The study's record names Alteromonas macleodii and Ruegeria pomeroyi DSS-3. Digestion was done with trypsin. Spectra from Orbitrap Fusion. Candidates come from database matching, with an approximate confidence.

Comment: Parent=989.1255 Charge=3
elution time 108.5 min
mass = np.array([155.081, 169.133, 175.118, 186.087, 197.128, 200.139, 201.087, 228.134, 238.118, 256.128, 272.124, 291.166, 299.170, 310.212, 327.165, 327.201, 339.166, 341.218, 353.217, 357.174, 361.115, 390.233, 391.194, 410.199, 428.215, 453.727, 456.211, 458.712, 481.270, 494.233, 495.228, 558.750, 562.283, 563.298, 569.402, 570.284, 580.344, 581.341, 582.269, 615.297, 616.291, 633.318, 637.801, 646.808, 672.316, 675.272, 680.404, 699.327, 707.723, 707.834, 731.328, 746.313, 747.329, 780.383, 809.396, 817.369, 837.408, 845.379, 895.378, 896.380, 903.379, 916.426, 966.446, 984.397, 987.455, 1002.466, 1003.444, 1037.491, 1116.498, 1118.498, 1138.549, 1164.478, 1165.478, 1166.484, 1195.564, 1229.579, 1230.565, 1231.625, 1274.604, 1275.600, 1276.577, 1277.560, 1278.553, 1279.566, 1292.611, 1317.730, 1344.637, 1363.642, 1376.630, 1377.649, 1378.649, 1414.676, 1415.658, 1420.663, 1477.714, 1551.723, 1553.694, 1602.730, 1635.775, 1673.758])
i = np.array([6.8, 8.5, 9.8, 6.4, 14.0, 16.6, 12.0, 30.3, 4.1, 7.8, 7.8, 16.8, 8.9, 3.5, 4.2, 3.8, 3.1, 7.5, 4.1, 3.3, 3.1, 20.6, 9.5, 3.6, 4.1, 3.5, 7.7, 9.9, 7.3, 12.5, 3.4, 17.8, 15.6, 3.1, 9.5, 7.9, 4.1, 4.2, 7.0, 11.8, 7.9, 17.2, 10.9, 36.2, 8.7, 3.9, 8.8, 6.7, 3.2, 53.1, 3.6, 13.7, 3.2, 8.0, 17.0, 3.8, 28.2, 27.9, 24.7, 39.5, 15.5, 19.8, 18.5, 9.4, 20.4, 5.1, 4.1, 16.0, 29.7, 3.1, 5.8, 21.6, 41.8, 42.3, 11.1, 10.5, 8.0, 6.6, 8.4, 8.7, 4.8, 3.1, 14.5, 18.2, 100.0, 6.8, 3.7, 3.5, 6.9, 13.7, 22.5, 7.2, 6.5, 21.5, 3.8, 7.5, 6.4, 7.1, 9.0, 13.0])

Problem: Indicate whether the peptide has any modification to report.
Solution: Yes, the peptide carries carbamidomethylation on C5.

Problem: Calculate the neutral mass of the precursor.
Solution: Evaluating 3 × (m/z − 1.00728) gives 2964.355 Da.

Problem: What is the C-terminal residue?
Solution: The residue is lysine (K).

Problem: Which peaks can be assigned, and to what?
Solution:
y3 +GSK: 291.17
y4 +V: 390.23
y6 +GD: 562.28
y7 +A: 633.32
y8 +F: 780.38
y9 +G: 837.41
y10 +E: 966.45
y11 +A: 1037.49
y12 +T: 1138.55
y13 +G: 1195.56
y14 +P: 1292.61
y14++: 646.81
y15 +A: 1363.64
y16 +G: 1420.66
y17 +M: 1551.72
b6: 675.27
b7 +A: 746.31
b8 +V: 845.38
b9 +A: 916.43
b9++: 458.71
b10 +A: 987.46
b10++: 494.23
b11 +E: 1116.50
b11++: 558.75
b12 +L: 1229.58
b12++: 615.30
b13++ +N: 672.32
b14 +A: 1414.68
b14++: 707.83
b16 +MG: 1602.73
b17 +A: 1673.76
y7-NH3: 616.29
y9-H2O++: 410.20
y14-H2O: 1274.60
y14-NH3: 1275.60
y14-H2O++: 637.80
b14-NH3++: 699.33
b27-H2O++: 1279.57
int(PG): 155.08
int(NA): 186.09
int(LN-CO): 200.14
int(EA): 201.09
int(LN): 228.13
int(PGT-H2O): 238.12
int(PGT): 256.13
int(AAE): 272.12
int(LNA): 299.17
int(APGT): 327.17
int(ELN-H2O): 339.17
int(ELN): 357.17
int(EAC[+57.0215]): 361.12
int(AELN): 428.22
int(PGTAE): 456.21

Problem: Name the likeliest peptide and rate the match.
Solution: KGEAC[+57.0215]EAVAAELNAMGAPGTAEGFAGDVGSK (0.99)

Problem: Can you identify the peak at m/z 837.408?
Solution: The signal at m/z 837.408 corresponds to y9, namely the last 9 residues (GFAGDVGSK), charge 1+.

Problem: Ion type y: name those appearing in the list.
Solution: y3, y4, y6, y7, y8, y9, y10, y11, y12, y13, y14, y15, y16 and y17.

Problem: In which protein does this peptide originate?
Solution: Oxidoreductase, short chain dehydrogenase/reductase family (SPO1966, Q5LS04, Ruegeria pomeroyi), residues 44 to 74.